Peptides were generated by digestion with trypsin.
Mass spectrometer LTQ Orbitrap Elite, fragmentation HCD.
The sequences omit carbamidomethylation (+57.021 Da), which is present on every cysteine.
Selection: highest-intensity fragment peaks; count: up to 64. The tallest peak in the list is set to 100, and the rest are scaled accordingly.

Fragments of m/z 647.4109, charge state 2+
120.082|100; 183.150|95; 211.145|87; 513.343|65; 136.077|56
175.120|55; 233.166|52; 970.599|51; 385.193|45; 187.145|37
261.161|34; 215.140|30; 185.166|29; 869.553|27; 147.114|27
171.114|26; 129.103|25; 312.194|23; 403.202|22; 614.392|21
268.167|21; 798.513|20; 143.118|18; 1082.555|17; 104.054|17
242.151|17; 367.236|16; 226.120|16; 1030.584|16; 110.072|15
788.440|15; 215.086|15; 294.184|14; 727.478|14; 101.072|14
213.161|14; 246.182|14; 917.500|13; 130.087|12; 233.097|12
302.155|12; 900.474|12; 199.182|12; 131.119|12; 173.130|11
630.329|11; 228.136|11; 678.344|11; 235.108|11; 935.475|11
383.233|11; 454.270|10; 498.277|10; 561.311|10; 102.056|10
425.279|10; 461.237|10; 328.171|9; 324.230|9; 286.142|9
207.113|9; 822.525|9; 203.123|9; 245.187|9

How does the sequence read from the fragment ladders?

Converting the precursor at m/z 647.4109 (2+) to neutral mass gives 1292.807 Da.

y series, C-terminal end first, starting from the mass of water plus a proton (19.018):
y1 147.114: +128.096 = K
y2 246.182: +99.068 = V
y? 513.343: +267.161 = an unassigned stretch
y? 614.392: +101.049 = T
y? 727.478: +113.086 = L/I
y? 798.513: +71.035 = A
y? 869.553: +71.040 = A
y? 970.599: +101.046 = T
Step from the last y ion to MH+: 323.22 = an unassigned stretch

b-ion ladder, read starting at the N-terminus, from a single proton (1.007):
b2 211.145: +210.138 = possibly L/I + P
b3 324.230: +113.085 = L/I
b4 425.279: +101.049 = T

Putting the steps together: [210.138 Da]LTAALT[267.161 Da]VK. This is not a full sequence. Mass does not tell L from I, so L stands for either.

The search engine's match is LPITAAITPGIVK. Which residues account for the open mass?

210.138 Da is LP, whose residues add up to 210.137.
267.161 Da is PGI, whose residues add up to 267.158.
The peptide's calculated mass is 1292.807 Da.

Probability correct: 0.90
Identified fragments: 129.10 y1-H2O+ | 130.09 y1-NH3+ | 147.11 y1+ | 183.15 a2+ | 211.15 b2+ | 246.18 y2+ | 268.17 PGI internal | 294.18 PIT-H2O internal | 312.19 PIT internal | 324.23 b3+ | 367.24 PGIV internal | 383.23 PITA internal | 425.28 b4+ | 454.27 PITAA internal | 513.34 y5+ | 614.39 y6+ | 727.48 y7+ | 798.51 y8+ | 869.55 y9+ | 970.60 y10+